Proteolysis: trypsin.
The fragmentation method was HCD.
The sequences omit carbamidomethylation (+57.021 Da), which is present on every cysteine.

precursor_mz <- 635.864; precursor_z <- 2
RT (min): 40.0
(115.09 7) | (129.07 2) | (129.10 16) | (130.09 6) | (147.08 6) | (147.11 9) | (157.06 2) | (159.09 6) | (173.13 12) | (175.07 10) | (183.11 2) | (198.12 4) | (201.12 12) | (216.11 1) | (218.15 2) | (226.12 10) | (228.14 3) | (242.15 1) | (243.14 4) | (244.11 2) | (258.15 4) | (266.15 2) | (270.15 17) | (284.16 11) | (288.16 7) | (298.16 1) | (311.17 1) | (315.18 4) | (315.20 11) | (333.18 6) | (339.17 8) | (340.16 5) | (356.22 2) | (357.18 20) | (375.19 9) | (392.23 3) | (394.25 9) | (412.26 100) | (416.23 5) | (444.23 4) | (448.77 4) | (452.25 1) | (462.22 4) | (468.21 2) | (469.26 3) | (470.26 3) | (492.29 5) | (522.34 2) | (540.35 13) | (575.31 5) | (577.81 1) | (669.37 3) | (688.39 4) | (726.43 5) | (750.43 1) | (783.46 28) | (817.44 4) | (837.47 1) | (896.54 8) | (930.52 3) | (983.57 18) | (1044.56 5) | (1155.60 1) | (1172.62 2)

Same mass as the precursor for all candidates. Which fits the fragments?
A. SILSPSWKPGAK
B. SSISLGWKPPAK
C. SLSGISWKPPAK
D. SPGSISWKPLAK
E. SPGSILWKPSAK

B fits best. Ion matches (b and y): 3 for A, 15 for B, 10 for C, 2 for D and 2 for E.

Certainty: very strong, 99%
Fragment matches: y1-H2O at 129.10, y1-NH3 at 130.09, a2 at 147.08, y1 at 147.11, b2-H2O at 157.06, immonium W at 159.09, b2 at 175.07, y2-NH3 at 201.12, int(GW-CO) at 216.11, y2 at 218.15, int(GW) at 244.11, int(SLG) at 258.15, int(PPA) at 266.15, b3-H2O at 270.15, b3 at 288.16, int(WK) at 315.18, y3 at 315.20, b4-H2O at 357.18, b4 at 375.19, y7²⁺ at 392.23, y4-H2O at 394.25, y4 at 412.26, int(SLGW) at 444.23, y8²⁺ at 448.77, int(GWKP) at 469.26, b5-H2O at 470.26, y9²⁺ at 492.29, y5 at 540.35, y6 at 726.43, y7 at 783.46, y8 at 896.54, y9 at 983.57
Likely interfering peptide: PQNLEILEGEK/2 at m/z 635.34, with b2 at 226.12, y3 at 333.18, b3 at 340.16, y4 at 462.22, y5 at 575.31, y6 at 688.39, y7 at 817.44, y8 at 930.52, y9 at 1044.56, y10 at 1172.62